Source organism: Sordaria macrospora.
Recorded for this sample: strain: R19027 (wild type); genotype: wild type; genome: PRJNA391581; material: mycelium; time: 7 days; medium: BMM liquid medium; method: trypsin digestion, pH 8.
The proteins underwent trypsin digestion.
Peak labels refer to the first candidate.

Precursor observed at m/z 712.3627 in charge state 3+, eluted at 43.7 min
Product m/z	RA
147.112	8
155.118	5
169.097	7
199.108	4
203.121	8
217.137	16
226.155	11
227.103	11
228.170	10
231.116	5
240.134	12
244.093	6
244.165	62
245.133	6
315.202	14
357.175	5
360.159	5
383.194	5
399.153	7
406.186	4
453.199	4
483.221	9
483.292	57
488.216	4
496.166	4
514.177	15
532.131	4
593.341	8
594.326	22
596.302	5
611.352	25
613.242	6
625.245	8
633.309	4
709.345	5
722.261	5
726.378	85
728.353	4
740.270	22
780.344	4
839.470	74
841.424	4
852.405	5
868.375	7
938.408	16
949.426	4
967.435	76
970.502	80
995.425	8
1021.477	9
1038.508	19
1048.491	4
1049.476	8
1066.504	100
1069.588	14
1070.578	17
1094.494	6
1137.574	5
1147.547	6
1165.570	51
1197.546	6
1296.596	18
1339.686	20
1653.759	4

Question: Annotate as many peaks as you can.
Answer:
- 147.112: y1 +K
- 244.165: y2 +P
- 315.202: y3 +A
- 483.292: y5 +PA
- 611.352: y6 +Q
- 726.378: y7 +D
- 970.502: y9 +ML
- 728.353: y14++
- 228.170: b2 +VK
- 852.405: b8
- 967.435: b9 +D
- 1066.504: b10 +V
- 1165.570: b11 +V
- 226.155: y2-H2O
- 594.326: y6-NH3
- 709.345: y7-NH3
- 949.426: b9-H2O
- 1048.491: b10-H2O
- 1049.476: b10-NH3
- 1038.508: a10
- 1137.574: a11
- 169.097: internal PA
- 199.108: internal PE-CO
- 203.121: internal VM-CO
- 217.137: internal ML-CO
- 227.103: internal PE
- 231.116: internal VM
- 240.134: internal PAA
- 244.093: internal DQ
- 245.133: internal ML
- 357.175: internal LDQ
- 360.159: internal MLD
- 399.153: internal PEGD
- 453.199: internal PEPE
- 488.216: internal MLDQ
- 514.177: internal PEGDD
- 613.242: internal PEGDDV
- 625.245: internal PEPEGD

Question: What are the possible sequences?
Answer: VKPEPEGDDVVMLDQPAAPK
Confidence: 99%

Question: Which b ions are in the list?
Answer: b2, b8, b9, b10 and b11.

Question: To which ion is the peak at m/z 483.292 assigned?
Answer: The signal at m/z 483.292 is annotated y5: the last 5 residues (PAAPK), charge 1+.

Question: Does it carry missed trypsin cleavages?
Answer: Zero missed sites.

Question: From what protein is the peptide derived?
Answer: Uncharacterized protein (SMACR_03945, A0A8S9A2E7), residues 359 to 378.